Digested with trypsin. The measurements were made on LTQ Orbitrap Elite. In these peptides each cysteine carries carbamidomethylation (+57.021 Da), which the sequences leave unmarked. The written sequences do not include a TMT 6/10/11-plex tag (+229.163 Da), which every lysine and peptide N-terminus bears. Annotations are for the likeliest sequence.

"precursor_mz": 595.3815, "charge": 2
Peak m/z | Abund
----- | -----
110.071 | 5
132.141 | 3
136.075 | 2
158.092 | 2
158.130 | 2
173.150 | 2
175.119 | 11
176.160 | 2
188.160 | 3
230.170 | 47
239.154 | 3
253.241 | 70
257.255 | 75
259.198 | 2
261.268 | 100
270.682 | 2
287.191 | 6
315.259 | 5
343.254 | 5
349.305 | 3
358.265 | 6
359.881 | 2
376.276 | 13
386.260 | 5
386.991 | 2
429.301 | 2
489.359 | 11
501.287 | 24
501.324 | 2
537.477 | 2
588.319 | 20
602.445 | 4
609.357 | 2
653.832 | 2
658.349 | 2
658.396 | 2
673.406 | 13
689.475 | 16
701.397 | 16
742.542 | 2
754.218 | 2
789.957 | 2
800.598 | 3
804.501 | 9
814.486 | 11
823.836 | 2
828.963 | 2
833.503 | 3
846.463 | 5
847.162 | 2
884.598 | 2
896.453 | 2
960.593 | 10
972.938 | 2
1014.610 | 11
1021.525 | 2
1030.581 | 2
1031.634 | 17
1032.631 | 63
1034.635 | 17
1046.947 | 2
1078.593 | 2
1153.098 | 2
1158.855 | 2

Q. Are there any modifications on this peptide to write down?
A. No modification to report.

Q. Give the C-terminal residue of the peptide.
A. Residue: lysine (K).

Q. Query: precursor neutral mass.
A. The calculation (m/z − 1.00728) × 2 returns 1188.748 Da.

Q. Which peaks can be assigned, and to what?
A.
| m/z | ion |
|---|---|
| 376.276 | y1+ +K |
| 489.359 | y2+ +L |
| 602.445 | y3+ +I |
| 689.475 | y4+ +S |
| 804.501 | y5+ +D |
| 287.191 | b1+ +G |
| 386.260 | b2+ +V |
| 501.287 | b3+ +D |
| 588.319 | b4+ +S |
| 701.397 | b5+ +I |
| 814.486 | b6+ +L |
| 259.198 | a1+ |
| 358.265 | a2+ |
| 673.406 | a5+ |
| 230.170 | tag ion |

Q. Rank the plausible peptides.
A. GVDSILK (confidence 99%)

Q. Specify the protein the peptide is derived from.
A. Regulator of chromosome condensation (MGAL_10B016071, A0A8B6D7C8), residues 486 to 492.

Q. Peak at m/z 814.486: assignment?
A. m/z: 814.486 | Ion: b6+ | Description: the first 6 residues (GVDSIL), charge 1+